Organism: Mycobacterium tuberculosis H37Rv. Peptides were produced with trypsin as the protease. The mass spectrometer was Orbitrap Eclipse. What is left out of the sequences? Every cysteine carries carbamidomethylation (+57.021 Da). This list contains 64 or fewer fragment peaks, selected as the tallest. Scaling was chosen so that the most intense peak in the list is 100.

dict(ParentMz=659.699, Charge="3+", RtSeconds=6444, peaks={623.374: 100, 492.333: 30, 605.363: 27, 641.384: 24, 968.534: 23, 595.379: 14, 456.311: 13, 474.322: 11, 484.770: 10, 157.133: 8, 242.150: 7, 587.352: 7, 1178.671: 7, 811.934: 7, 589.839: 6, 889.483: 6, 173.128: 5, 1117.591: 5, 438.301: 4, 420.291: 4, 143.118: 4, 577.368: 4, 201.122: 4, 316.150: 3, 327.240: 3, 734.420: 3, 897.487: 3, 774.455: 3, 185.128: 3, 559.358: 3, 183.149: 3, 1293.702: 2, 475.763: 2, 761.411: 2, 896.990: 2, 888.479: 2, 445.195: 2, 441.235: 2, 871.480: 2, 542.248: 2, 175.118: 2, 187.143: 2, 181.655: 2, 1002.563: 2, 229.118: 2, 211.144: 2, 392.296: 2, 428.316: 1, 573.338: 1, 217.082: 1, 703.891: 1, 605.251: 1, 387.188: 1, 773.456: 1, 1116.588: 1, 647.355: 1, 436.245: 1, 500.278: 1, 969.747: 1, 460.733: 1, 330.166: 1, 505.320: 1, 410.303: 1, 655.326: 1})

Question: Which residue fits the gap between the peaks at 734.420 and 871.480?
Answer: The residue mass of histidine (H) is 137.059, which matches the gap of 137.060.

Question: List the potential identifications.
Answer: ALGITDIDPIPHGLLFER (confident)

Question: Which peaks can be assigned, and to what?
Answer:
mz,ion
157.133,a2
175.118,y1
185.128,b2
242.150,b3
330.166,int. ITD
387.188,int. GITD
436.245,y7^2+
445.195,int. TDID
475.763,y8-H2O^2+
484.770,y8^2+
589.839,y10^2+
647.355,y11^2+
703.891,y12^2+
734.420,y6
761.411,y13^2+
811.934,y14^2+
871.480,y7
888.479,y16-NH3^2+
896.990,y16^2+
897.487,y16^2+ M+1
968.534,y8
1178.671,y10
1293.702,y11